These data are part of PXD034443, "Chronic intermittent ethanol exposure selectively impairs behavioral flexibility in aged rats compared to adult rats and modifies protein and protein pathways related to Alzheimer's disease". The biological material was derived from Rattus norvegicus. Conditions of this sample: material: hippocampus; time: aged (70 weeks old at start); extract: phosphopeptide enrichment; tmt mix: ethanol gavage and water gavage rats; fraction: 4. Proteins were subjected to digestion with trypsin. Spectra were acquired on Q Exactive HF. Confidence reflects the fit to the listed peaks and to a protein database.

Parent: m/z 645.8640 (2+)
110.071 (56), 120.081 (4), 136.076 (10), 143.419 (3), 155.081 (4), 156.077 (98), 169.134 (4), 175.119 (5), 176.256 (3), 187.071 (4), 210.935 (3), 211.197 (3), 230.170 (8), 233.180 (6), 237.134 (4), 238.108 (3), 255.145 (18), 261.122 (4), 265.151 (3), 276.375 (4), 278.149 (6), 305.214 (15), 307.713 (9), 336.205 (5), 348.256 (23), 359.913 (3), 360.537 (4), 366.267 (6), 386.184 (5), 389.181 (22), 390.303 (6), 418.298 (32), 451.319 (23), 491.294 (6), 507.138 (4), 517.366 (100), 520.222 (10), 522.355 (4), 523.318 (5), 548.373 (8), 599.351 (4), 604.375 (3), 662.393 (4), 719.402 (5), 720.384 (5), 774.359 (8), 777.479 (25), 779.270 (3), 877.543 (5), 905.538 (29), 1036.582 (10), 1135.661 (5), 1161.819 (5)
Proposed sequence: (tmtpro)-LVPYQMVH - 99%
Mods: a TMTpro tag on the N-terminus | Molecular formula: C54[13C]7H96N12[15N]2O14S | Precursor error: +0.6 ppm | Share of listed intensity explained: 70% | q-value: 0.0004 | Organism: Rattus norvegicus | Precursor neutral mass: 1289.713 Da | Residues the ladder does not order: P3-Y4
Annotated peaks: immonium H at 110.071 | immonium Y at 136.076 | y1 at 156.077 | y2-H2O at 237.134 | y2 at 255.145 | int PY at 261.122 | tag ion at 305.214 | y3 at 386.184 | int PYQ at 389.181 | a1 at 390.303 | b1 at 418.298 | b2 at 517.366 | int PYQM at 520.222 | y6 at 774.359 | b4 at 777.479 | a5 at 877.543 | b5 at 905.538 | b6 at 1036.582